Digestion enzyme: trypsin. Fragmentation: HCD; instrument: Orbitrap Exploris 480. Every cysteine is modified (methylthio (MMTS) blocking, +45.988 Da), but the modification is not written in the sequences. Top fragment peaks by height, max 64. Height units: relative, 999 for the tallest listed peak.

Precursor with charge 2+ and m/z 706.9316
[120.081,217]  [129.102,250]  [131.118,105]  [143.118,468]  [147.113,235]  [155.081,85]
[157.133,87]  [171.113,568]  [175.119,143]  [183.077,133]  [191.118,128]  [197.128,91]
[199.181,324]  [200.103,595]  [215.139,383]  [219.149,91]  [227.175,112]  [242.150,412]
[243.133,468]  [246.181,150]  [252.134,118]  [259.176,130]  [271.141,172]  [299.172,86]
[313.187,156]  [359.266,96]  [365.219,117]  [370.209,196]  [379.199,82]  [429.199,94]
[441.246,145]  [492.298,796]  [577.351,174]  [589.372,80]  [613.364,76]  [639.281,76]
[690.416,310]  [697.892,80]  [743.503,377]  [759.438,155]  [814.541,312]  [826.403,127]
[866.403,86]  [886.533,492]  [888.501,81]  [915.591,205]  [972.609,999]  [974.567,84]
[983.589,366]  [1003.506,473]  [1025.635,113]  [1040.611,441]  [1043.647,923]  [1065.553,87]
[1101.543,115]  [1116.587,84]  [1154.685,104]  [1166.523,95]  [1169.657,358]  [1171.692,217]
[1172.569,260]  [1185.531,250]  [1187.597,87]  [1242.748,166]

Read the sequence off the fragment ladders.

In neutral form, the 2+ precursor at m/z 706.9316 has a mass of 1411.849 Da.

y series (read from the C-terminus; start 19.018, water plus a proton):
y1 147.113: +128.095 = K
y2 246.181: +99.068 = V
y3 359.266: +113.085 = L/I
y? 743.503: +384.237 = a stretch that the mass alone does not identify
y? 814.541: +71.038 = A
y? 915.591: +101.050 = T
y? 972.609: +57.018 = G
y? 1043.647: +71.038 = A
y? 1242.748: +199.101 = a gap (could be A + Q, in either order)
Mass difference, last y ion to MH+: 170.11 = a gap (could be A + V, or G + L/I, in either order)

Starting from a proton (1.007), the b series reads from the N-terminus:
b2 171.113: +170.106 = a gap (could be A + V, or G + L/I, in either order)
b3 242.150: +71.037 = A
b4 370.209: +128.059 = Q
b5 441.246: +71.037 = A

Combined: (170.106 Da)AQAGTA(384.237 Da)LVK. These steps give only the mass of each gap. L stands for leucine or isoleucine, which have the same mass.

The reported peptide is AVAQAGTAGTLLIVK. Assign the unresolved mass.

Gap 170.106 -> AV (170.106)
Gap 384.237 -> GTLL (384.237)
Whole peptide: calculated 1411.840 Da, measured 1411.849.

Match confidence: firm
What each peak is: 129.102 -> y1-H2O, 143.118 -> a2, 147.113 -> y1, 171.113 -> b2, 242.150 -> b3, 246.181 -> y2, 271.141 -> AQA internal, 299.172 -> VAQ internal, 359.266 -> y3, 370.209 -> b4, 441.246 -> b5, 577.351 -> y12-H2O++, 613.364 -> y13-NH3++, 743.503 -> y7, 814.541 -> y8, 915.591 -> y9, 972.609 -> y10, 1025.635 -> y11-H2O, 1043.647 -> y11, 1154.685 -> y12-NH3, 1242.748 -> y13
Probable co-eluting peptide: LEEGPPVTTVLTR [z=2] - 175.119 -> y1, 243.133 -> b2, 429.199 -> b4, 690.416 -> y6, 886.533 -> y8, 983.589 -> y9, 1040.611 -> y10, 1169.657 -> y11